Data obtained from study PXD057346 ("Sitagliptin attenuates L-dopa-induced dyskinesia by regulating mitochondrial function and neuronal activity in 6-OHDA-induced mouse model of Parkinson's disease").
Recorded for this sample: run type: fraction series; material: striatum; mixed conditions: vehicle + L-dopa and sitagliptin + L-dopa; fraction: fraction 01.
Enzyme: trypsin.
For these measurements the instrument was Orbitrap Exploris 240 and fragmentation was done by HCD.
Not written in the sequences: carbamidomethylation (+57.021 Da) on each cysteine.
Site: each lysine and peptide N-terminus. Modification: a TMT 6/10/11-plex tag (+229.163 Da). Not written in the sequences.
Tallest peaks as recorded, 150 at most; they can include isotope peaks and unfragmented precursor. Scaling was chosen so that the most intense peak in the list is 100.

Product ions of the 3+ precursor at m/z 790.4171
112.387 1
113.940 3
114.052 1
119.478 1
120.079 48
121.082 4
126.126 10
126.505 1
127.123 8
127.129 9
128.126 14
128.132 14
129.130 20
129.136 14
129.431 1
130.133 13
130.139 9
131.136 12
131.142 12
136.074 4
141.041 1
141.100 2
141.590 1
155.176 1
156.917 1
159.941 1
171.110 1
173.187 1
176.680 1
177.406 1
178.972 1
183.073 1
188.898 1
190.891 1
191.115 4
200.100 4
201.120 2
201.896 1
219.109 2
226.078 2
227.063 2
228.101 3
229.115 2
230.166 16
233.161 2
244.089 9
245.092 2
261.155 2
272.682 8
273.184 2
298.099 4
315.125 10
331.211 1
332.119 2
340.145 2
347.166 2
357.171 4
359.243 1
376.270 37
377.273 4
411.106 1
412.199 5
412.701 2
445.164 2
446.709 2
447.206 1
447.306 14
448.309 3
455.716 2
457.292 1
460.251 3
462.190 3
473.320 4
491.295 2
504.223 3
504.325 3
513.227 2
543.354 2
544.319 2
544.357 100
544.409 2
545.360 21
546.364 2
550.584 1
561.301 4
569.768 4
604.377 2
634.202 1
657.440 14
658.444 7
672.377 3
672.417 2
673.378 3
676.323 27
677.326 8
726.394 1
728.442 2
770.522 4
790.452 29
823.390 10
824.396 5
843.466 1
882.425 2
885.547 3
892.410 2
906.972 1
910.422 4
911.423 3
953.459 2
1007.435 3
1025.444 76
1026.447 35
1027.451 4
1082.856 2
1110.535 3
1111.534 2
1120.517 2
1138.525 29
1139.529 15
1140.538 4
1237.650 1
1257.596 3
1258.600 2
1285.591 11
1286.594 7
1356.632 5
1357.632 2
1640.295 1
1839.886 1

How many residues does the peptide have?
Its length is 17 residues.

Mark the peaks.
y1 (376.27), y2 (447.31), y3 (544.36), y3++ (272.68), y4 (657.44), y5 (770.52), y6 (885.55), b1 (331.21), b2 (460.25), b3 (561.30), b4 (676.32), b5 (823.39), b6 (910.42), b7 (1025.44), b8 (1138.53), b9 (1285.59), b10 (1356.63), y1-NH3 (359.24), b6-H2O (892.41), b7-H2O (1007.44), b8-H2O (1120.52), a6 (882.43), a8 (1110.54), a9 (1257.60), internal FA-CO (191.12), internal AQ (200.10), internal N(deam)L-CO (201.12), internal FA (219.11), internal N(deam)L (229.12), internal LF-CO (233.16), internal QD (244.09), internal LF (261.16), internal AQD (315.13), internal FAQ (347.17), internal QDL (357.17), internal FAQD (462.19), immonium F (120.08), tag ion (230.17), reporter ion (126.13), reporter ion (127.12), reporter ion (127.13), reporter ion (128.13), reporter ion (128.13), reporter ion (129.13), reporter ion (129.14), reporter ion (130.13), reporter ion (130.14), reporter ion (131.14), reporter ion (131.14), immonium F 13C (121.08), internal QD 13C (245.09), y3++ 13C (273.18), y1 13C (377.27), y2 13C (448.31), y3 13C (545.36), y3 13C2 (546.36), y4 13C (658.44), b4 13C (677.33), b5 13C (824.40), b6 13C (911.42), b7 13C (1026.45), b7 13C2 (1027.45), a8 13C (1111.53), b8 13C (1139.53), b8 13C2 (1140.54), a9 13C (1258.60), b9 13C (1286.59), b10 13C (1357.63)

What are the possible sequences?
TETDFSN(deam)LFAQDLLPAK
Confidence: 0.99

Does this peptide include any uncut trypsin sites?
Zero.

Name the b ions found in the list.
b1, b2, b3, b4, b5, b6, b7, b8, b9 and b10.

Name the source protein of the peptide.
Glutamate decarboxylase 1 (Gad1, P48318), residues 90 to 106.

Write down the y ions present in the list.
y1, y2, y3, y4, y5 and y6.